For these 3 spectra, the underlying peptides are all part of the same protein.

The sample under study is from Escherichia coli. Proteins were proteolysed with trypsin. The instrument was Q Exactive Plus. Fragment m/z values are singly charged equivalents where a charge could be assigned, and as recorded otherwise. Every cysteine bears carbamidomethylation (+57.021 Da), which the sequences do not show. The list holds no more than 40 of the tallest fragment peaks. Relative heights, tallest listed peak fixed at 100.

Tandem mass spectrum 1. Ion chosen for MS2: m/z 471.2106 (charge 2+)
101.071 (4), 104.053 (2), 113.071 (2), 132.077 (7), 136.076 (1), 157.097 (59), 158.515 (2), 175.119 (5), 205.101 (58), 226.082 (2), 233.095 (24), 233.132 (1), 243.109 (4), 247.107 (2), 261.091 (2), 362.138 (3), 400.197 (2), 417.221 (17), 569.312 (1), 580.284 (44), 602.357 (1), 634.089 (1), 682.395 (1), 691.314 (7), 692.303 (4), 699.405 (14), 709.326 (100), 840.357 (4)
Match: TMEYGNAR
Confidence: 0.99
Ion assignments: 104.053 is Imm-M; 136.076 is Imm-Y; 175.119 is y1; 205.101 is a2; 233.095 is b2; 243.109 is internal GNA; 261.091 is internal ME; 362.138 is b3; 400.197 is y4-17; 417.221 is y4; 580.284 is y5; 691.314 is y6-18; 692.303 is y6-17; 709.326 is y6

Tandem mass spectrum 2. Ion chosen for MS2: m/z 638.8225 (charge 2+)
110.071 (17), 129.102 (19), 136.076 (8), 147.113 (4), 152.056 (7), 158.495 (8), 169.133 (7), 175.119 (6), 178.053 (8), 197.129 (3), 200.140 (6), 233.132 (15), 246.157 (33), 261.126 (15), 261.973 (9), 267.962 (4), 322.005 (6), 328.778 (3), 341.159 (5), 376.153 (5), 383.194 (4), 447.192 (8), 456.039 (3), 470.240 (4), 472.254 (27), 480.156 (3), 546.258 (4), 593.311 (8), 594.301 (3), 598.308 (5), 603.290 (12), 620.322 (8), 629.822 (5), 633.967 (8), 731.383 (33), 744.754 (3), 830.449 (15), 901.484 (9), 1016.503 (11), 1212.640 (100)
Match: M[Oxidation]LDAVKMPEAR
Confidence: 0.99
Ion assignments: 175.119 is y1; 197.129 is b2-64; 233.132 is a2; 246.157 is y2; 261.126 is b2; 376.153 is b3; 383.194 is b4-64; 447.192 is b4; 472.254 is y4; 546.258 is b5; 603.290 is y5; 629.822 is prec-18(2+); 731.383 is y6; 830.449 is y7; 901.484 is y8; 1016.503 is y9

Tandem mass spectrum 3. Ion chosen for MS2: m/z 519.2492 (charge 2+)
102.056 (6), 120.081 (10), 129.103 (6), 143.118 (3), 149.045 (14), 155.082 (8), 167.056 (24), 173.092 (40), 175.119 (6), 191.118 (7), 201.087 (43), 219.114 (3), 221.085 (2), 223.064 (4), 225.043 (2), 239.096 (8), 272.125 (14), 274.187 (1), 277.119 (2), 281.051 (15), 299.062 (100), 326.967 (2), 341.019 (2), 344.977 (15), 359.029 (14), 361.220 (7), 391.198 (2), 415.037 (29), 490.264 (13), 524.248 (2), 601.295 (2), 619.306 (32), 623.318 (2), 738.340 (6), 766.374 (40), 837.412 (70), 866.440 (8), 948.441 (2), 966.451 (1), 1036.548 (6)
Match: AEAFEESVR
Confidence: 0.99
Ion assignments: 102.056 is Imm-E; 120.081 is Imm-F; 173.092 is a2; 175.119 is y1; 191.118 is internal AF-28; 201.087 is b2; 219.114 is internal AF; 272.125 is b3; 274.187 is y2; 277.119 is internal FE; 361.220 is y3; 490.264 is y4; 601.295 is y5-18; 619.306 is y5; 766.374 is y6; 837.412 is y7; 948.441 is y8-18; 966.451 is y8

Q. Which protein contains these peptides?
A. Oligopeptide transport ATP-binding protein OppD (oppD, P76027).

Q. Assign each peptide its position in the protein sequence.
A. AEAFEESVR (140-148), MLDAVKMPEAR (149-159), TMEYGNAR (247-254).

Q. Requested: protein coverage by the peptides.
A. Coverage = 28/337 residues = 8%.